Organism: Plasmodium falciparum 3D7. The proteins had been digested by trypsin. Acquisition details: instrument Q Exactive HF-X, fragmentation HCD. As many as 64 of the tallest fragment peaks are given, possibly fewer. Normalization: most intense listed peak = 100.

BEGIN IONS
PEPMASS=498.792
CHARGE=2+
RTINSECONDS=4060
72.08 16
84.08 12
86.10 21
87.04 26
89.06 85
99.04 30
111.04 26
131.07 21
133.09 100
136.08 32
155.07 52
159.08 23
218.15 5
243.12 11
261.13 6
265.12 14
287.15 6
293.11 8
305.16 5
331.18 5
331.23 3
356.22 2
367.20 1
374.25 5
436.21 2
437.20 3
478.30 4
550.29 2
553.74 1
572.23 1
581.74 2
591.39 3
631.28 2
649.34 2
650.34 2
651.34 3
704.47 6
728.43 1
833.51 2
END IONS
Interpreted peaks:
| m/z | ion |
|---|---|
| 136.08 | Y immonium |
| 86.10 | L/I immonium |
| 265.12 | a2 |
| 84.08 | K-NH3 immonium |
| 293.11 | b2 |
| 704.47 | y6 |
| 218.15 | y2 |
| 478.30 | y4 |
| 331.23 | y3 |
| 591.39 | y5 |
| 833.51 | y7 |
Peptide call: YELIFIAK (very high)
Modified residues: none | Molecular formula: C50H77N9O12 | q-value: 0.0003 | Taxon: Plasmodium falciparum | Measured neutral mass: 995.569 Da